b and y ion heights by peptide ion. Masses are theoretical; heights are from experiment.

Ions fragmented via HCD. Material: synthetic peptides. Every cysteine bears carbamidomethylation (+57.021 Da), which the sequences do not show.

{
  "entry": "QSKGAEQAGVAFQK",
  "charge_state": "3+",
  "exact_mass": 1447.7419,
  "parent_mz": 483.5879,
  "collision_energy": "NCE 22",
  "mass_to_charge": [857.411, 848.462, 800.390, 729.353, 720.404, 660.849, 651.826, 649.367, 617.333, 601.294, 592.345, 587.796, 514.262, 493.277, 489.256, 478.743, 472.251, 429.209, 424.735, 422.240, 400.698, 365.180, 360.706, 325.187, 301.151, 296.676, 275.171, 247.142, 216.098, 147.113],
  "rel": [6, 3, 2, 8, 45, 8, 3, 100, 4, 14, 20, 1, 6, 58, 2, 10, 27, 13, 4, 15, 21, 27, 9, 7, 5, 6, 4, 1, 2, 7],
  "ann": ["b9", "y8", "b8", "b7", "y7", "y13(2+)", "b13(2+)", "y6", "y12(2+)", "b6", "y5", "b12(2+)", "b11(2+)", "y4", "y9(2+)", "b10(2+)", "b5", "b9(2+)", "y8(2+)", "y3", "b8(2+)", "b7(2+)", "y7(2+)", "y6(2+)", "b6(2+)", "y5(2+)", "y2", "y4(2+)", "b2", "y1"]
}

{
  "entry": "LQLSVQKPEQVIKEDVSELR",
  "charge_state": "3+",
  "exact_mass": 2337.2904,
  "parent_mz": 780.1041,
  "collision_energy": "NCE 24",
  "mass_to_charge": [1049.081, 992.539, 899.489, 847.416, 835.460, 771.412, 355.234, 288.203, 242.150],
  "rel": [100, 60, 40, 20, 20, 40, 20, 40, 80],
  "ann": ["y18(2+)", "y17(2+)", "y15(2+)", "y7", "y14(2+)", "y13(2+)", "b3", "y2", "b2"]
}

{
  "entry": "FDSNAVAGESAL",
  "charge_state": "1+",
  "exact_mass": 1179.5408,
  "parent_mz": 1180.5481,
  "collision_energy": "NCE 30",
  "mass_to_charge": [891.384, 762.342, 705.320, 634.283, 547.272, 535.215, 464.178, 350.135, 290.171, 263.103],
  "rel": [13, 6, 17, 34, 15, 100, 15, 9, 10, 14],
  "ann": ["b9", "b8", "b7", "b6", "y6", "b5", "b4", "b3", "y3", "b2"]
}

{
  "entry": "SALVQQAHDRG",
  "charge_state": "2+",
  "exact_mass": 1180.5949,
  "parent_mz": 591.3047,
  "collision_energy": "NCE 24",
  "mass_to_charge": [910.449, 811.381, 698.383, 683.322, 627.346, 555.263, 553.789, 547.789, 512.270, 499.287, 484.226, 455.728, 406.194, 371.229, 347.167, 272.160, 232.140, 159.076],
  "rel": [40, 100, 8, 60, 10, 34, 33, 14, 84, 11, 34, 53, 13, 36, 18, 88, 14, 11],
  "ann": ["y8", "y7", "b7", "y6", "b6", "y5", "b10(2+)", "y10(2+)", "y9(2+)", "b5", "y4", "y8(2+)", "y7(2+)", "b4", "y3", "b3", "y2", "b2"]
}

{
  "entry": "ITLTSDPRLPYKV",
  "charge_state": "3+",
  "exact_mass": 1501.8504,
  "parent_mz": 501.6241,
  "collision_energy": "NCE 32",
  "mass_to_charge": [1175.642, 1074.594, 987.562, 884.484, 872.535, 695.390, 644.867, 631.330, 619.381, 588.325, 537.801, 506.297, 442.745, 436.771, 429.271, 409.245, 246.181, 215.139, 118.086],
  "rel": [11, 6, 2, 4, 59, 22, 31, 2, 2, 24, 8, 6, 1, 100, 5, 2, 22, 80, 6],
  "ann": ["y10", "y9", "y8", "b8", "y7", "y12(2+)", "y11(2+)", "b6", "y5", "y10(2+)", "y9(2+)", "y4", "b8(2+)", "y7(2+)", "b4", "y3", "y2", "b2", "y1"]
}

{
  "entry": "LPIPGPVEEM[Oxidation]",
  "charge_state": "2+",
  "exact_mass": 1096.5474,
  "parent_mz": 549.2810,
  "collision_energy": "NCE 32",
  "mass_to_charge": [932.509, 803.466, 774.334, 677.281, 674.424, 620.260, 478.302, 424.138, 421.281, 324.228, 295.096, 211.144, 166.053],
  "rel": [20, 23, 32, 2, 24, 5, 12, 2, 3, 14, 11, 50, 100],
  "ann": ["b9", "b8", "y7", "y6", "b7", "y5", "b5", "y3", "b4", "b3", "y2", "b2", "y1"]
}

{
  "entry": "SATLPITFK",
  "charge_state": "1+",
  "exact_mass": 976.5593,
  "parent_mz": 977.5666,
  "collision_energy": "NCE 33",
  "mass_to_charge": [831.461, 819.497, 718.450, 684.393, 605.366, 508.313, 470.261, 395.229, 373.208, 294.181, 260.124, 159.076, 147.113],
  "rel": [1, 4, 7, 2, 100, 4, 10, 37, 6, 25, 29, 2, 8],
  "ann": ["b8", "y7", "y6", "b7", "y5", "y4", "b5", "y3", "b4", "y2", "b3", "b2", "y1"]
}

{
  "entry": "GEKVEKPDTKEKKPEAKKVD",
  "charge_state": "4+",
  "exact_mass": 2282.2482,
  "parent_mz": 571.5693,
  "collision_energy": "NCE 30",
  "mass_to_charge": [883.452, 806.949, 786.436, 758.422, 749.417, 717.411, 700.909, 699.735, 685.370, 684.388, 671.372, 657.037, 624.014, 586.338, 560.340, 538.302, 521.816, 499.947, 467.608, 457.769, 442.230, 414.235, 393.721, 384.716, 315.166, 233.113, 187.071, 134.045],
  "rel": [26, 25, 25, 7, 34, 8, 15, 28, 15, 8, 9, 50, 22, 9, 9, 37, 19, 23, 100, 7, 8, 18, 64, 8, 10, 7, 13, 11],
  "ann": ["b8", "y14(2+)", "y7", "y13(2+)", "b13(2+)", "b19(3+)", "y12(2+)", "y18(3+)", "b12(2+)", "b18(3+)", "b6", "y17(3+)", "y16(3+)", "y10(2+)", "y5", "y14(3+)", "y9(2+)", "b13(3+)", "y12(3+)", "y8(2+)", "b8(2+)", "b4", "y7(2+)", "b7(2+)", "b3", "y2", "b2", "y1"]
}

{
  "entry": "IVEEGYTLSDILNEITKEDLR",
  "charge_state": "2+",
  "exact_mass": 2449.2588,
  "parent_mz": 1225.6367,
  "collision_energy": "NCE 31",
  "mass_to_charge": [1980.028, 1923.007, 1759.944, 1658.896, 1545.812, 1458.780, 1343.753, 1230.669, 1119.560, 1117.585, 1107.520, 1055.039, 1003.542, 990.518, 962.007, 880.475, 874.499, 792.377, 773.410, 761.415, 691.330, 660.367, 532.273, 528.266, 471.245, 403.230, 342.202, 288.203, 213.160, 175.119],
  "rel": [10, 11, 26, 23, 56, 24, 32, 45, 20, 40, 7, 13, 12, 11, 8, 14, 19, 10, 7, 33, 8, 15, 15, 12, 10, 17, 19, 100, 23, 19],
  "ann": ["y17", "y16", "y15", "y14", "y13", "y12", "y11", "y10", "y19(2+)", "y9", "b10", "y18(2+)", "y8", "y17(2+)", "y16(2+)", "y15(2+)", "y7", "b7", "y13(2+)", "y6", "b6", "y5", "y4", "b5", "b4", "y3", "b3", "y2", "b2", "y1"]
}

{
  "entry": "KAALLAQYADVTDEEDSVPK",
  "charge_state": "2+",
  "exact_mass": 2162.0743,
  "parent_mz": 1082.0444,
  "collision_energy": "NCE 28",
  "mass_to_charge": [1919.923, 1666.744, 1595.707, 1489.753, 1467.649, 1360.711, 1304.585, 1245.684, 1233.548, 1144.636, 1118.521, 1045.568, 1019.453, 930.541, 918.405, 910.931, 867.415, 859.504, 803.378, 745.380, 696.440, 674.336, 568.382, 545.293, 497.345, 430.266, 384.261, 343.234, 271.176, 244.166, 147.113],
  "rel": [9, 14, 7, 3, 19, 8, 21, 3, 14, 14, 13, 17, 17, 16, 3, 4, 6, 21, 7, 3, 18, 2, 21, 4, 28, 15, 16, 3, 3, 100, 3],
  "ann": ["b18", "y15", "y14", "b14", "y13", "b13", "y12", "b12", "y11", "b11", "y10", "b10", "y9", "b9", "y8", "b17(2+)", "b16(2+)", "b8", "y7", "b14(2+)", "b7", "y6", "b6", "y5", "b5", "y4", "b4", "y3", "b3", "y2", "y1"]
}